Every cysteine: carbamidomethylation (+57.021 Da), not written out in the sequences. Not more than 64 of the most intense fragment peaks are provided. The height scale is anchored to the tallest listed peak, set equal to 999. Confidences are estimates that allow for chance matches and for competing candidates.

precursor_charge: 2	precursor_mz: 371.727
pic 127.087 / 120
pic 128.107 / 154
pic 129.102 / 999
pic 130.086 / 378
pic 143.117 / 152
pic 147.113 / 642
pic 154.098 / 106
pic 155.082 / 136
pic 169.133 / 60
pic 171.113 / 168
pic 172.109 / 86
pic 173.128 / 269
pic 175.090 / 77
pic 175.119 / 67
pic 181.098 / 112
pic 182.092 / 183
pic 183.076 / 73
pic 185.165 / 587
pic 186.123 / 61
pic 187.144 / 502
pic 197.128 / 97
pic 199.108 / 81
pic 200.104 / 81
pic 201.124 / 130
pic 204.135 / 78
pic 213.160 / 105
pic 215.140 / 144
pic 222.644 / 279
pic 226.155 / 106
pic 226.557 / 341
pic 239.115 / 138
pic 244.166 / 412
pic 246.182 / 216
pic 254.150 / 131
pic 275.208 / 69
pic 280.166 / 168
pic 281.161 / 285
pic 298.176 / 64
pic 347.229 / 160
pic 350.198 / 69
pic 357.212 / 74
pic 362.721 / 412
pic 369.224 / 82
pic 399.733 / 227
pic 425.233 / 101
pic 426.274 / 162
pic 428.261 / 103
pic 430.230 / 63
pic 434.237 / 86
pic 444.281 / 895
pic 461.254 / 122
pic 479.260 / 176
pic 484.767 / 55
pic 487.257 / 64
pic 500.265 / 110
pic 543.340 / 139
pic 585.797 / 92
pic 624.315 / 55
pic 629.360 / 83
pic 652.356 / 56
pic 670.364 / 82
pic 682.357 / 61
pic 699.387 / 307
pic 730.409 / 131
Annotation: 147.113 -> y1 +K, 246.182 -> y2 +V, 347.229 -> y3 +T, 444.281 -> y4 +P, 222.644 -> y4++, 200.104 -> b2 +QA, 129.102 -> y1-H2O, 130.086 -> y1-NH3, 426.274 -> y4-H2O, 182.092 -> b2-H2O, 183.076 -> b2-NH3, 281.161 -> b3-H2O, 479.260 -> b5-H2O, 172.109 -> a2, 362.721 -> prec-H2O++, 280.166 -> internal-VPT-H2O, 298.176 -> internal-VPT
Assignment: QAVPTVK
Reliability: 0.99
Alternative assignments: none
Theoretical neutral mass: 741.4385 Da | Backbone bonds with an ion: 5 of 6 | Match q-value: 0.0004 | From protein: L-lysine 2,3-aminomutase (Ferpe_0541, H9UAY6) | Position in protein: 81-87 | Organism: Fervidobacterium pennivorans | Measured neutral mass: 741.439 Da | Order taken from the database: Q1-A2

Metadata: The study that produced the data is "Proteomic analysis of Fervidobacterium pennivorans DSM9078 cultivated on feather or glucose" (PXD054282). In terms of species, the sample is from Fervidobacterium pennivorans DSM 9078. Experimental condition: strain: DSM 9078; genome: CP003260. Protein digestion was performed with trypsin. What were the spectra measured on? Orbitrap Exploris 480.